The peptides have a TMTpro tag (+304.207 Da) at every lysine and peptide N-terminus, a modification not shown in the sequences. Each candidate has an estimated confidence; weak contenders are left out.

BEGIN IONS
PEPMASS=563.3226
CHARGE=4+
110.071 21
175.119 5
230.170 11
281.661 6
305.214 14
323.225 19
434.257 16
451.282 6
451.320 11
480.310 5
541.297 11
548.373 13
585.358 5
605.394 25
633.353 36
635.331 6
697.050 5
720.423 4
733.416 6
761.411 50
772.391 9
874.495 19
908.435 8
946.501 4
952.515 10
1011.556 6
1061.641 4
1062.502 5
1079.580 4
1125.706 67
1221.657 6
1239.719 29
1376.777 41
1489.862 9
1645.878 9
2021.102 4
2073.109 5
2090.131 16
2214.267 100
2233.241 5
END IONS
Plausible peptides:
#1 EKGMAGGHGPDGPK: 0.90
Modified residues: only the fixed ones
Monoisotopic mass: 2249.2408 Da
Precursor mass error: +9.1 ppm
Explained intensity: 20%
Bond coverage: 7 of 13
Taxon: Mus musculus
Residues the ladder does not order: K2-G7, G9-P10
Ion assignments: imm(H) at 110.071 | intact tag at 305.214 | b1 at 434.257 | y1 at 451.320 | y2 at 548.373 | y3 at 605.394 | y4 at 720.423 | y6 at 874.495 | y7 at 1011.556

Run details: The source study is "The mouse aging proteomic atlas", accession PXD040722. In terms of species, the sample is from Mus musculus. Conditions of this sample: strain: C57BL/6J; genotype: wild type; mixed in run: ages 6, 15, 24 and 30 months. The digestion used trypsin. Spectrometer: Orbitrap Fusion Lumos.